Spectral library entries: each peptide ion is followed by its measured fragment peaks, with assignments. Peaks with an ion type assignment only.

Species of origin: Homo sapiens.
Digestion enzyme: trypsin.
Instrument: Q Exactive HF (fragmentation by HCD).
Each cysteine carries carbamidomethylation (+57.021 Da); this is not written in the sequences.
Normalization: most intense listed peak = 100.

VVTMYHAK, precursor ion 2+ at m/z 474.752
m=72.082 i=100 <immonium V>
m=84.081 i=4 <immonium K-17>
m=110.072 i=19 <immonium H>
m=129.102 i=8 <y1-18>
m=171.149 i=97 <a2>
m=199.144 i=25 <b2>
m=209.103 i=6 <internal-HA>
m=218.151 i=6 <y2>
m=301.130 i=5 <internal-YH>
m=355.208 i=17 <y3>
m=518.274 i=15 <y4>
m=533.217 i=8 <internal-TMYH>
m=649.308 i=9 <y5>
m=750.360 i=51 <y6>
Posterior probability: 99%